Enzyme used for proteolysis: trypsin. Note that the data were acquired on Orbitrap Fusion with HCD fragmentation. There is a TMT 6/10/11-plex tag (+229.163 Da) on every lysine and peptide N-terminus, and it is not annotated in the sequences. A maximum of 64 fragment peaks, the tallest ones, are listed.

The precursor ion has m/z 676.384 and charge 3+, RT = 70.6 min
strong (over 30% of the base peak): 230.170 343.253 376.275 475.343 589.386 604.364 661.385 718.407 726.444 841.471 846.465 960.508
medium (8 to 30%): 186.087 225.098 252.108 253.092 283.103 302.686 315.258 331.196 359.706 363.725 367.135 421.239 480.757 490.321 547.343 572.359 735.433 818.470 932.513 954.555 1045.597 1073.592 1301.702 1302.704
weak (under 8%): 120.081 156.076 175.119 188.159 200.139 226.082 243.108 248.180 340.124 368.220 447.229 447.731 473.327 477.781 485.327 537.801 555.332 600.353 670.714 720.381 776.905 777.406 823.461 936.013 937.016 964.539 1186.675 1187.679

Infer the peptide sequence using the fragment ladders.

The precursor ion (m/z 676.384, charge 3+) has a neutral mass of 2026.130 Da.

The y series is read from the C-terminus and starts from water plus a proton (19.018):
y1 376.275: +357.257 = K(+229.16)
y2 475.343: +99.068 = V
y3 589.386: +114.043 = N
y4 726.444: +137.058 = H
y5 841.471: +115.027 = D
y6 954.555: +113.084 = L/I
MH+ exceeds the last y ion by 1072.58, corresponding to an unread stretch

In the b series, reading runs from the N-terminus and begins at a proton (1.007):
b1 343.253: +342.246 = L/I with the terminal +229.16
b2 490.321: +147.068 = F
b3 547.343: +57.022 = G
b4 604.364: +57.021 = G
b5 661.385: +57.021 = G
b6 718.407: +57.022 = G
b7 846.465: +128.058 = Q
b8 960.508: +114.043 = N
b9 1073.592: +113.084 = L/I
b10 1186.675: +113.083 = L/I
b11 1301.702: +115.027 = D

matched_peptide = IFGGGGQNIIDHNVK; calculated_mass = 2026.137 Da. The steps do not tell L from I, so the letters chosen there are not shown by the ladders.

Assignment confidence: 99%
Labelled peaks: 376.275 y1, 475.343 y2, 589.386 y3, 726.444 y4, 363.725 y4(2+), 841.471 y5, 421.239 y5(2+), 954.555 y6, 477.781 y6(2+), 343.253 b1, 490.321 b2, 547.343 b3, 604.364 b4, 661.385 b5, 718.407 b6, 846.465 b7, 960.508 b8, 1073.592 b9, 1186.675 b10, 1301.702 b11, 776.905 b13(2+), 572.359 y3-17, 823.461 y5-18, 315.258 a1, 818.470 a7, 932.513 a8, 1045.597 a9, 670.714 prec-17(3+), 186.087 internal-GQ, 225.098 internal-DH-28, 243.108 internal-QN, 252.108 internal-HN, 253.092 internal-DH, 367.135 internal-DHN, 120.081 imm(F), 230.170 tag ion, 777.406 b13(2+)+i, 1187.679 b10+i, 1302.704 b11+i